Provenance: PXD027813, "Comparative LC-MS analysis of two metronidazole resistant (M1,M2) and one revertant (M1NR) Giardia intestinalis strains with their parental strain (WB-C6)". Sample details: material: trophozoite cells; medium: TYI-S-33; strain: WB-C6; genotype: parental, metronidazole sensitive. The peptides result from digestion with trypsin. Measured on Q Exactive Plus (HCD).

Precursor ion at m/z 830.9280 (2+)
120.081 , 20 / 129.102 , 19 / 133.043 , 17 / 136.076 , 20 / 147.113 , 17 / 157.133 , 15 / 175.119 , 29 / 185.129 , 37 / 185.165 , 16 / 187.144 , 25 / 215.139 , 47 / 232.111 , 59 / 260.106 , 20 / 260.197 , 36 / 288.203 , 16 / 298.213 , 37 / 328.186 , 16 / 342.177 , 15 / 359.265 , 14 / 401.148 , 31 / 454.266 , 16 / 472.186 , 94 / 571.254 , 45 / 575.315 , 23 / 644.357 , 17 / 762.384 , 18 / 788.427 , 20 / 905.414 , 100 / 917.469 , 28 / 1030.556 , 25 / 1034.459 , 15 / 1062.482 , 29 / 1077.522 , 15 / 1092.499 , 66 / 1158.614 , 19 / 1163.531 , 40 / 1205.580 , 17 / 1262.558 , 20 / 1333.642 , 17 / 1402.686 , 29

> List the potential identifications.
TLLGLTGSC[Carbamidomethyl]NPC[Carbamidomethyl]VIR (0.99)

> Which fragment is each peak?
133.043,Imm-C(cam)
175.119,y1
187.144,a2
215.139,b2
288.203,y2
644.357,y5
1062.482,y9
1163.531,y10
1333.642,y12

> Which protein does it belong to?
Uncharacterized protein (GL50803_005784, A0A644F2Y8, Giardia intestinalis), residues 546 to 560.

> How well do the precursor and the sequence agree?
Referenced to the computed m/z of 830.9291, the error is -1.3 ppm.

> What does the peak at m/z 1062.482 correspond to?
The identity of the m/z 1062.482 peak is y9: the last 9 residues (GSCNPCVIR), charge 1+.